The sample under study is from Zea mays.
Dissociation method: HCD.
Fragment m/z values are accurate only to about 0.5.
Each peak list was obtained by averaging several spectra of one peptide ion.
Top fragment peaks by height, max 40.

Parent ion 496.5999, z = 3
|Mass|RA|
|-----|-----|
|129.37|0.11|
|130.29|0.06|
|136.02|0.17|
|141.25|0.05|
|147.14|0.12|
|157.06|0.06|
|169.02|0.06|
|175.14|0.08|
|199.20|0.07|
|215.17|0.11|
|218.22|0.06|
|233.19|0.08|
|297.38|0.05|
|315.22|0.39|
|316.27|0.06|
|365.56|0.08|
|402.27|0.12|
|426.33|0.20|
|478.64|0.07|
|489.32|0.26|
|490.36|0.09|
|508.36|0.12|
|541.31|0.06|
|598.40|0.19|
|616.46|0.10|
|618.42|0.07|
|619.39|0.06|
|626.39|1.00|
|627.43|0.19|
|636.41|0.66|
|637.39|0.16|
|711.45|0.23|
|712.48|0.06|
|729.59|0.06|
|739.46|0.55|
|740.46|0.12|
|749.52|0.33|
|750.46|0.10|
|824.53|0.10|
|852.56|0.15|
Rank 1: RPGDAEILFSSPAK
Conf.: 99%
Modifications: none; Chemical formula: C66H106N18O21; Order taken from the database: R1-D4, A5-E6
Peak assignments: 147.14: y1, 218.22: y2, 315.22: y3, 402.27: y4, 426.33: b4, 489.32: y5, 490.36: y5 M+1, 598.40: a6, 626.39: b6, 627.43: b6 M+1, 636.41: y6, 637.39: y6 M+1, 739.46: b7, 740.46: b7 M+1, 749.52: y7, 750.46: y7 M+1, 852.56: b8